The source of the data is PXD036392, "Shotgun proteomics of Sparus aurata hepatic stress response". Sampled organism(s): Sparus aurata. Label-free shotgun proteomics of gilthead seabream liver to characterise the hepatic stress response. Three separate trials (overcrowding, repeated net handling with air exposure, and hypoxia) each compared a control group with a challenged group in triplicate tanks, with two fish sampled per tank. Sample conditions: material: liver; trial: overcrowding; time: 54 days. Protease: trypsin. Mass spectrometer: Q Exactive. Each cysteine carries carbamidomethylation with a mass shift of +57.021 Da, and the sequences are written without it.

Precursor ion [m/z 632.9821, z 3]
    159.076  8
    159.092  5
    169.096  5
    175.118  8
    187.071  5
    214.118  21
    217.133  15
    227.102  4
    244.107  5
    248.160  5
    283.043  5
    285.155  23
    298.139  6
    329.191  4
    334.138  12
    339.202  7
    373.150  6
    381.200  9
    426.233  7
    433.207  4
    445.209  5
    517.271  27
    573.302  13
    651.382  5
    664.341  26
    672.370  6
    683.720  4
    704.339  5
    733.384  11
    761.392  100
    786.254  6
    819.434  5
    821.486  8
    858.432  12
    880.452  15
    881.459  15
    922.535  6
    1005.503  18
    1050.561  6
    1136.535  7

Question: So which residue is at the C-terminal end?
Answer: Arginine (R).

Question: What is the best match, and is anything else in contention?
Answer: GEFVKPEAFMPFSTGPR
Confidence in the match: very strong

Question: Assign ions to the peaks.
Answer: y7 = 761.39; y5 = 517.27; y6 = 664.34; b9 = 1005.50; b8 = 858.43; b3 = 334.14; y7(2+) = 381.20; y1 = 175.12; a2 = 159.08; int KPEA = 426.23; b10 = 1136.54; int PEA = 298.14; b2 = 187.07; int PEAF = 445.21; b4 = 433.21; y3 = 329.19; int PE = 227.10

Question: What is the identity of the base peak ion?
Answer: The signal at m/z 761.392 corresponds to y7, namely the last 7 residues (PFSTGPR), charge 1+.